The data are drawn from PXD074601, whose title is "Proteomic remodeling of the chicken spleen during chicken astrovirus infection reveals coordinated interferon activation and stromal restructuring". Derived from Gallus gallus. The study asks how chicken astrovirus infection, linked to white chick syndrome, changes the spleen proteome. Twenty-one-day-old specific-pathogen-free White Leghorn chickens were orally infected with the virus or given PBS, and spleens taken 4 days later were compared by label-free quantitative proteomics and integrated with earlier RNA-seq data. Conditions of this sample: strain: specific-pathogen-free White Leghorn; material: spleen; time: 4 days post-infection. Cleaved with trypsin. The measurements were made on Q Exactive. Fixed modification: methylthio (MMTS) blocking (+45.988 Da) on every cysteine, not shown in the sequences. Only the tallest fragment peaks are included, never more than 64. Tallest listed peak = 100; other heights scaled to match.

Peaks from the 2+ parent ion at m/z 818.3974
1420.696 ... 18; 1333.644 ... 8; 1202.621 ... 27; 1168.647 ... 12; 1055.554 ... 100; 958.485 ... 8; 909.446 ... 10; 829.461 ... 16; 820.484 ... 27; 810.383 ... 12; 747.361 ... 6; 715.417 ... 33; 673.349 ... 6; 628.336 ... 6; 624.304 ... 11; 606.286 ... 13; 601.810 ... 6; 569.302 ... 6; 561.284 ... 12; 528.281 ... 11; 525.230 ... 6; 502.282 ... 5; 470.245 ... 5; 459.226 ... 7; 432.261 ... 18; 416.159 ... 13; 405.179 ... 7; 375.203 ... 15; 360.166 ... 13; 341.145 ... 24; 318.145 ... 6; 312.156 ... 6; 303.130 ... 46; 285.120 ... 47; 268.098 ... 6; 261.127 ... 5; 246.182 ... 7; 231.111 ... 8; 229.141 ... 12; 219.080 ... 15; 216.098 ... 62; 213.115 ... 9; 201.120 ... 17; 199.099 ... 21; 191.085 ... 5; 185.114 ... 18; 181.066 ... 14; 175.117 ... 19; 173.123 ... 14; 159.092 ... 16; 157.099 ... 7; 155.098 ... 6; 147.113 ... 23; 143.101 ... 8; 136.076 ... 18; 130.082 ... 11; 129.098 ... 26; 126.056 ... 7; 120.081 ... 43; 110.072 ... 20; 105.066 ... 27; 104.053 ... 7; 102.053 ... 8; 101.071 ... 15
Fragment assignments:
mz,ion
147.113,y1 +K
246.182,y2 +V
432.261,y3 +W
715.417,y6 +PSV
829.461,y7 +N
1055.554,y9 +PE
528.281,y9^2+
1202.621,y10 +F
601.810,y10^2+
1420.696,y12 +SM
216.098,b2 +SQ
303.130,b3 +S
285.120,b3-H2O
416.159,b4-H2O
191.085,internal-SM-CO
219.080,internal-SM
341.145,internal-PEN
525.230,internal-PENPS
624.304,internal-PENPSV
101.071,imm. Q
104.053,imm. M
120.081,imm. F
159.092,imm. W
Assignment: SQSMFPENPSVWVK, firm
Modifications: none
Calculated monoisotopic mass: 1634.7763 Da
Mass error: +2.4 ppm
Intensity explained: 55%
Cleavages seen: 9 of 13
Source protein: Transmembrane protein 214 (TMEM214, A0A8V0XVN2)
Measured neutral mass: 1634.780 Da
Order not fixed by the main ion series: S1-Q2, P6-E7, P9-V11